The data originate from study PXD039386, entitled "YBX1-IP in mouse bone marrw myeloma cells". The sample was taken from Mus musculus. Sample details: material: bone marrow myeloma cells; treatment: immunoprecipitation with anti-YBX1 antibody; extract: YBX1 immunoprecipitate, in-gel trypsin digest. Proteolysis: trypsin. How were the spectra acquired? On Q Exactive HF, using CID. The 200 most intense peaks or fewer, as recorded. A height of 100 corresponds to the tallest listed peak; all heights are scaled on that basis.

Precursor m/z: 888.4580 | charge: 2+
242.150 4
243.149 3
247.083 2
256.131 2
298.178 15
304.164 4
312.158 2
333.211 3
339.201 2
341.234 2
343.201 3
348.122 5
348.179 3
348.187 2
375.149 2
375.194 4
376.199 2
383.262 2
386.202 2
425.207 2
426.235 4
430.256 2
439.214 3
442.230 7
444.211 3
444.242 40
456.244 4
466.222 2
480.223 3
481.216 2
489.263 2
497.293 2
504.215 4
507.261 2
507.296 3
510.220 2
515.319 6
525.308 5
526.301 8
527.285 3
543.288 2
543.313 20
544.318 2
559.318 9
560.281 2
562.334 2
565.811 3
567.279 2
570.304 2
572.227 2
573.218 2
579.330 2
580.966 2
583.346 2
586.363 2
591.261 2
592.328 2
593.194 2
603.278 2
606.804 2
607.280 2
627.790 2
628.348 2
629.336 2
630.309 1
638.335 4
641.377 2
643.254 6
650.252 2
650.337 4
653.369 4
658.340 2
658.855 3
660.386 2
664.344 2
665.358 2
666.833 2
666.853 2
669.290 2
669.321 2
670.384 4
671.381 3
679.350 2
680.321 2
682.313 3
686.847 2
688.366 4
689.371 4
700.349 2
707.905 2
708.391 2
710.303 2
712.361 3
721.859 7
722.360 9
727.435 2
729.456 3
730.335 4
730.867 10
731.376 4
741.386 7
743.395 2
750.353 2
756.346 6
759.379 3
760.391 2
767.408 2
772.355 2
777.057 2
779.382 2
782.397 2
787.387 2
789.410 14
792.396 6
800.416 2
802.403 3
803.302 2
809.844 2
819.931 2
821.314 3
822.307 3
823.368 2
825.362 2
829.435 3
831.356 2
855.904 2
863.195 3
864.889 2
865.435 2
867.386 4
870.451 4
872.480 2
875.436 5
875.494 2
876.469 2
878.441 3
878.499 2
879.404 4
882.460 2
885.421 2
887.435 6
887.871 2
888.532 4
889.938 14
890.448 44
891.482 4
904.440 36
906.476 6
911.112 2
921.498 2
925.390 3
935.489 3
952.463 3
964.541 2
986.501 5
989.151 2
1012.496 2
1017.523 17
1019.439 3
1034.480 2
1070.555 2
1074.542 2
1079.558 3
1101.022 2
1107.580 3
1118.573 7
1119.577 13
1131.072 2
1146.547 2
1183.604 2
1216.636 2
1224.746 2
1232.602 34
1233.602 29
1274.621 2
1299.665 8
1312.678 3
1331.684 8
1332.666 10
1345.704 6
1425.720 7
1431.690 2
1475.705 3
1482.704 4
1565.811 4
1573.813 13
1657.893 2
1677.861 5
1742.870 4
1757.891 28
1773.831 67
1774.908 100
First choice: TTLQVDTLN[+0.9840]TELAAER (99%)
Precursor mass error: +3.7 ppm
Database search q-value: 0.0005
Protein match: Myosin-10 (Myh10, Q61879)
Protein's organism: Mus musculus
Order taken from the database: L12-A13, E15-R16
Annotated peaks: 298.178 b3-H2O; 304.164 y2; 343.201 internal TLQ; 375.194 y3; 376.199 y3 M+1; 426.235 b4-H2O; 444.211 y8-NH3²⁺; 444.242 b4; 456.244 internal LQVD; 515.319 a5; 525.308 b5-H2O; 543.313 b5; 544.318 b5 M+1; 559.318 y5; 658.340 b6; 666.833 y12²⁺; 688.366 y6; 721.859 y13-H2O²⁺; 722.360 y13-NH3²⁺; 730.867 y13²⁺; 731.376 y13²⁺ M+1; 741.386 b7-H2O; 759.379 b7; 789.410 y7; 872.480 b8; 904.440 y8; 1017.523 y9; 1070.555 b10-H2O; 1118.573 y10; 1312.678 b12-H2O; 1332.666 y12; 1573.813 y14